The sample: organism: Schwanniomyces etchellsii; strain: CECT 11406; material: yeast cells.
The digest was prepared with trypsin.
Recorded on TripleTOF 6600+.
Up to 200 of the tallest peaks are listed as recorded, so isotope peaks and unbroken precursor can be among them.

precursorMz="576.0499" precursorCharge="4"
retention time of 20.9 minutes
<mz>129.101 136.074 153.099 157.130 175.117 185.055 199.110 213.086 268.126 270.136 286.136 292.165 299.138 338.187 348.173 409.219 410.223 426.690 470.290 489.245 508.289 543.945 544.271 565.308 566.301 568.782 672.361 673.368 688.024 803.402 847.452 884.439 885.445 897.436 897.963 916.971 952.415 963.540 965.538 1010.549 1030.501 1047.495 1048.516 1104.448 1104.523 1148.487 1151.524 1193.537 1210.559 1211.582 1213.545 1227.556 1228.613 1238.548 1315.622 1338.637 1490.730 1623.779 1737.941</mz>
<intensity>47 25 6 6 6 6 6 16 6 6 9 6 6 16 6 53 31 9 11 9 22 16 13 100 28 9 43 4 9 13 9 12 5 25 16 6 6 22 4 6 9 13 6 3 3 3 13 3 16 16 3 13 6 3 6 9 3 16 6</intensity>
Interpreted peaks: 175.12 = y1 +R, 338.19 = y2 +Y, 409.22 = y3 +A, 508.29 = y4 +V, 565.31 = y5 +G, 963.54 = y9, 543.95 = y14(3+), 1030.50 = y18(2+), 470.29 = b4, 672.36 = b6 +SD, 884.44 = b8 +PD, 1047.50 = b9 +Y, 1210.56 = b10 +Y, 1338.64 = b11 +K, 1623.78 = b14 +PTS, 897.44 = b16(2+) +LG, 1193.54 = b10-NH3, 803.40 = b14-H2O(2+), 213.09 = DP internal, 292.17 = YK internal, 136.07 = immonium Y, 410.22 = y3 13C, 673.37 = b6 13C, 885.45 = b8 13C
Peptide call: KLLDSDPDYYKPTSLGVAYR, 99%
Mods: none
Calculated mass: 2300.1689 Da
Explained intensity: 61%
Bonds covered: 13 of 19
Measured neutral mass: 2300.170 Da
Order not fixed by the main ion series: K1-L2, L3-D4, S5-D6, P7-D8, P12-S14